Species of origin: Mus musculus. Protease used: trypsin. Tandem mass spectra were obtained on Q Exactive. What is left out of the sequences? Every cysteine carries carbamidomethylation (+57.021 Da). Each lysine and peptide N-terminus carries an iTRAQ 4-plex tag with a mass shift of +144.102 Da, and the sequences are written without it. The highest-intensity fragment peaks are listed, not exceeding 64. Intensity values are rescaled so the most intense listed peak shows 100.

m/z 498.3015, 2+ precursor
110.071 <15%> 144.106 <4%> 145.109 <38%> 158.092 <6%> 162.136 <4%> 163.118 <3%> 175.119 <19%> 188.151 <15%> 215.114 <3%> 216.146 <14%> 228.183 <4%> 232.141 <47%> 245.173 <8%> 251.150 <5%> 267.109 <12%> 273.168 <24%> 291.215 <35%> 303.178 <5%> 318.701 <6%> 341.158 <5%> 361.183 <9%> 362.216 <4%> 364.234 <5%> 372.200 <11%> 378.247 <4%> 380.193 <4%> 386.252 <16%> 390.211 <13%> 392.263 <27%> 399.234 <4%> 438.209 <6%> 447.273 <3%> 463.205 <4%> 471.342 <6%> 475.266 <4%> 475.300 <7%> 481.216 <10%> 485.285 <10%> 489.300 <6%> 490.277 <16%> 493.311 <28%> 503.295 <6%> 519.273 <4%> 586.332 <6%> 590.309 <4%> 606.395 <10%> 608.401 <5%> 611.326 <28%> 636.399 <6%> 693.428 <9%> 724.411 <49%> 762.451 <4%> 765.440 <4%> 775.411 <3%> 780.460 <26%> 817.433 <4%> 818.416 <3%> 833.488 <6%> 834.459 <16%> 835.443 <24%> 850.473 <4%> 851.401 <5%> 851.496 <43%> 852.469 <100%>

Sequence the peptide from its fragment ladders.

The precursor ion (m/z 498.3015, charge 2+) has a neutral mass of 994.588 Da.

For the y series, read from the C-terminus and start from water plus a proton (19.018):
y1 291.215: +272.197 = K(+144.10)
y2 392.263: +101.048 = T
y3 493.311: +101.048 = T
y4 606.395: +113.084 = L/I
y5 693.428: +87.033 = S
y6 780.460: +87.032 = S
Subtract the last y ion from the whole peptide (MH+): 215.14 = A with the terminal +144.10

From a start of one proton (1.007), the b ions read from the N-terminal end:
b1 216.146: +215.139 = A with the terminal +144.10
b2 303.178: +87.032 = S
b3 390.211: +87.033 = S
b4 503.295: +113.084 = L/I
Last b ion to MH+ minus water: 474.29 = a gap (residues unknown)

For the matched peptide, ASSLTTK, the calculated mass is 994.590 Da. The steps do not tell L from I, so the letters chosen there are not shown by the ladders.

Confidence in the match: 99%
Assignments:
* 145.109 = whole tag
* 291.215 = y1
* 493.311 = y3
* 392.263 = y2
* 780.460 = y6
* 188.151 = a1
* 216.146 = b1
* 390.211 = b3
* 372.200 = b3-H2O
* 485.285 = b4-H2O
* 606.395 = y4
* 693.428 = y5
* 475.300 = y3-H2O
* 489.300 = precursor-H2O++
* 586.332 = b5-H2O
* 503.295 = b4
* 303.178 = b2
* 362.216 = a3
* 762.451 = y6-H2O